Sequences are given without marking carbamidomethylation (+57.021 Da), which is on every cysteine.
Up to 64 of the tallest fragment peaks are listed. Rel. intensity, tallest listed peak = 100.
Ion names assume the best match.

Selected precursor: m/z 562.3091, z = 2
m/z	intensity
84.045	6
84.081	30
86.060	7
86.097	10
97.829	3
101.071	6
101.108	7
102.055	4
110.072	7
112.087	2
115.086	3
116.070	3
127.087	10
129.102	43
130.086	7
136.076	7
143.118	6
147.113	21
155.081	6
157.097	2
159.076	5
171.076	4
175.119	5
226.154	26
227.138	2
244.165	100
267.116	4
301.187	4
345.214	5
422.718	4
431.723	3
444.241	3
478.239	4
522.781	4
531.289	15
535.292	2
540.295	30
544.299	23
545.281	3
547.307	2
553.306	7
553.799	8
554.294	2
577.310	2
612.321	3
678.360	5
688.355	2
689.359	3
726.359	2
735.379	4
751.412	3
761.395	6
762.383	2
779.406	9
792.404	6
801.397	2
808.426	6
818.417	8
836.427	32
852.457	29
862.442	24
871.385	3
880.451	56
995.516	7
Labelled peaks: y1 +K = 147.113, y2 +P = 244.165, y3 +T = 345.214, y5 +TT = 547.307, b2 +TG = 159.076, b4 +YR = 478.239, b5 +V = 577.310, b6 +T = 678.360, b7 +T = 779.406, b8 +T = 880.451, y1-H2O = 129.102, y1-NH3 = 130.086, y2-H2O = 226.154, y2-NH3 = 227.138, b7-H2O = 761.395, b7-NH3 = 762.383, b8-H2O = 862.442, b8-H2O²⁺ = 431.723, a7 = 751.412, a8 = 852.457, precursor-H2O²⁺ = 553.306, precursor-NH3²⁺ = 553.799, K-NH3 immonium = 84.081, K immonium = 101.108, R-NH3 immonium = 112.087, Y immonium = 136.076
Rank 1: TGYRVTTTPK
Estimated probability: 99%
PTMs: none
Elemental formula: C49H82N14O16
Theoretical neutral mass: 1122.6033 Da
Mass error: +0.3 ppm
Backbone bonds with an ion: 7 of 9
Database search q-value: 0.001
Protein: Fibronectin (FN1, P02751)
Location: 1661-1670
Neutral mass: 1122.604 Da
Termini: one end was not made by the enzyme

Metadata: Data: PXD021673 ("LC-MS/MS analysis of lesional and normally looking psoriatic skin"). Source organism: Homo sapiens. Sample details: material: healthy skin; clinical group: healthy volunteer. The peptides come from proteins digested with trypsin. MS instrument: Q Exactive | fragmentation: HCD.